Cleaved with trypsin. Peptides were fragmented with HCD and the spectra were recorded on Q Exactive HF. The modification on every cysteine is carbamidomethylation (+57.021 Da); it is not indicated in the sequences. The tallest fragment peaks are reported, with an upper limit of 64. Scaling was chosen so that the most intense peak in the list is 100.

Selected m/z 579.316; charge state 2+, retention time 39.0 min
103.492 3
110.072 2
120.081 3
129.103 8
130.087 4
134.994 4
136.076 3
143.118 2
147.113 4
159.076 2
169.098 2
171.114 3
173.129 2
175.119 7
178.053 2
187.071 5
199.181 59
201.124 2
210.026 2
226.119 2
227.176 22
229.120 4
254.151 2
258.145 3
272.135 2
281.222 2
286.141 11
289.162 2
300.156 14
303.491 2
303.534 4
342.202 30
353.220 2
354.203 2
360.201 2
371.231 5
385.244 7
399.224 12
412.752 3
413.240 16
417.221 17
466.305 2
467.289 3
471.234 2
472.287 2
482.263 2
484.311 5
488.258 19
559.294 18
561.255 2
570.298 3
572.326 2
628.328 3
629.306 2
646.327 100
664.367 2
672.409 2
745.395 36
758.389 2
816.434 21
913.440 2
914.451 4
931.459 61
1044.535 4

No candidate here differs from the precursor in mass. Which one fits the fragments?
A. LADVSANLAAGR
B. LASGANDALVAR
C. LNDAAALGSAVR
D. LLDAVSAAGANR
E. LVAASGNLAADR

Final answer: D, LLDAVSAAGANR.

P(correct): 99%
Peak assignments: y7 646.33, y10 931.46, a2 199.18, y8 745.40, b3 342.20, b2 227.18, y9 816.43, y5 488.26, y6 559.29, y4 417.22, b4 413.24, internal-LDA 300.16, internal-LDAV 399.22, internal-DAV 286.14, a4 385.24, y1 175.12, internal-DA 187.07, y11 1044.54, internal-LD 229.12, internal-AV 171.11, internal-AVS 258.15, internal-AV-CO 143.12, y5-NH3 471.23, y7-NH3 629.31, y2-NH3 272.14, y3 360.20, y2 289.16, internal-SA 159.08, y10-H2O 913.44, internal-LD-CO 201.12